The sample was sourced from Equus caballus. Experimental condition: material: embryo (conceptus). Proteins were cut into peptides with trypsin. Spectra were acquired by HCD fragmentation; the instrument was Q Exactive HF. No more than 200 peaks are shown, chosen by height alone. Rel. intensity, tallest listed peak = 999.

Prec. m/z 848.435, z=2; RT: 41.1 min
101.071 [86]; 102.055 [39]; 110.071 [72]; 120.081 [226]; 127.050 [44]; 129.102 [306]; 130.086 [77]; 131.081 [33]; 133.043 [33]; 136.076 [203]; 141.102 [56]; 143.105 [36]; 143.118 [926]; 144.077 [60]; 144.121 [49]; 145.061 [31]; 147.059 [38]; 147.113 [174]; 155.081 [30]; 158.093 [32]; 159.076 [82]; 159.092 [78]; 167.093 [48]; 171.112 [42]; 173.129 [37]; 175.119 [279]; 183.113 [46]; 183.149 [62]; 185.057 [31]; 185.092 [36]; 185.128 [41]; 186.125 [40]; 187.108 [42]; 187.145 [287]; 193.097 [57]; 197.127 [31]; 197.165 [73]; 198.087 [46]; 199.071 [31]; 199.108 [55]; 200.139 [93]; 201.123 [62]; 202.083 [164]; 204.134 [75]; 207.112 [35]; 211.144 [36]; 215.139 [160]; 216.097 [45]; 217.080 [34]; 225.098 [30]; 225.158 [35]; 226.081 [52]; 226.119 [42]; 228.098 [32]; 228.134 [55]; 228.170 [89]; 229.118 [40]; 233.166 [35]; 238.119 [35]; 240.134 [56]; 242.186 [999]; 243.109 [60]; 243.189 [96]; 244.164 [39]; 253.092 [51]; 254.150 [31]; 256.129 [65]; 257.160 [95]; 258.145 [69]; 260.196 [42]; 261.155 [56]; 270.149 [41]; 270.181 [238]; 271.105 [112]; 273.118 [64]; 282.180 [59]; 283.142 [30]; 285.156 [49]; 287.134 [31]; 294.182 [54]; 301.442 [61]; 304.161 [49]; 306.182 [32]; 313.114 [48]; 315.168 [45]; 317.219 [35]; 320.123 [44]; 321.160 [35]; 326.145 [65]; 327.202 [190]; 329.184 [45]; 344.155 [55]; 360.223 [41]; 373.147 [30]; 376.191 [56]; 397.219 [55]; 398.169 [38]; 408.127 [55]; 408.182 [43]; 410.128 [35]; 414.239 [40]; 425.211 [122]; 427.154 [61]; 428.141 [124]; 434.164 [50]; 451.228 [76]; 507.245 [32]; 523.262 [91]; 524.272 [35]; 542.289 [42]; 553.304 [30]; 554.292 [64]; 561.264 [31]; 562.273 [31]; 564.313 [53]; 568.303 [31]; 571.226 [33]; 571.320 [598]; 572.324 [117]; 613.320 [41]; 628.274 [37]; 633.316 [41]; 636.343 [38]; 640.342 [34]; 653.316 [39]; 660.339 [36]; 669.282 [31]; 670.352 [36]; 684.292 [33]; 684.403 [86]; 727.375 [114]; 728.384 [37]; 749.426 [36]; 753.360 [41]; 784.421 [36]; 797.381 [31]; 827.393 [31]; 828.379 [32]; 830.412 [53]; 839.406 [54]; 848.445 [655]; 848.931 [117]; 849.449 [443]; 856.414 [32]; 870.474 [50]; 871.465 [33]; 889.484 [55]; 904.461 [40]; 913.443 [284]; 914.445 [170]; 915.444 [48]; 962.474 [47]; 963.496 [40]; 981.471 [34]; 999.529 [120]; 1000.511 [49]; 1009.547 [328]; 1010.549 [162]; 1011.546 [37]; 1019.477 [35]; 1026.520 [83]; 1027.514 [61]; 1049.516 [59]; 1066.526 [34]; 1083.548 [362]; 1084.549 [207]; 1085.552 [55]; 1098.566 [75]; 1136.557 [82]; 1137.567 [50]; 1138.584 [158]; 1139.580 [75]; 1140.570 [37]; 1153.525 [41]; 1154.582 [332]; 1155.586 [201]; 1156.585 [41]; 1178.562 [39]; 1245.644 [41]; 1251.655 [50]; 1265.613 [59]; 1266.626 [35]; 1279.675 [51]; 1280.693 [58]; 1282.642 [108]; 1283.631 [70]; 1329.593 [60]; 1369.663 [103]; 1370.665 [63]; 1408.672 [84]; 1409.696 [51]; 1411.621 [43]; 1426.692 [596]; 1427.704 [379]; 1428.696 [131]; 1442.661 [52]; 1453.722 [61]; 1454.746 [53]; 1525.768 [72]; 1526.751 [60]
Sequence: [+57.0215]-LVGSQAGLGEYLFER (80%)
Neutral mass: 1694.855 Da
Annotation: 242.186 = a2+, 143.118 = a1+, 1426.692 = y13+, 1427.704 = y13+ iso1, 1083.548 = y9+, 1154.582 = y10+, 913.443 = y7+, 175.119 = y1+, 270.181 = b2+, 120.081 = imm F, 1084.549 = y9+ iso1, 136.076 = imm Y, 1155.586 = y10+ iso1, 327.202 = b3+, 914.445 = y7+ iso1, 1428.696 = y13+ iso2, 727.375 = y5+, 1282.642 = y11+, 1369.663 = y12+, 243.189 = a2+ iso1, 101.071 = imm Q, 1408.672 = y13-H2O+, 1026.520 = y8+, 451.228 = y3+, 1525.768 = y14+, 273.118 = int(GSQ), 1370.665 = y12+ iso1, 1265.613 = y11-NH3+, 228.134 = int(GLG), 1085.552 = y9+ iso2, 344.155 = int(GSQA), 564.313 = y4+, 144.121 = a1+ iso1, 304.161 = y2+, 915.444 = y7+ iso2, 198.087 = int(SQ-H2O), 216.097 = int(SQ), 127.050 = int(GS-H2O), 171.112 = b1+, 542.289 = b5+, 1245.644 = b12+, 633.316 = y11-NH3++, 1156.585 = y10+ iso2, 414.239 = b4+, 102.055 = imm E, 728.384 = y5+ iso1, 670.352 = b7+, 1266.626 = y11-NH3+ iso1, 1066.526 = y9-NH3+, 856.414 = y6+, 158.093 = y1-NH3+, 145.061 = int(GS), 287.134 = y2-NH3+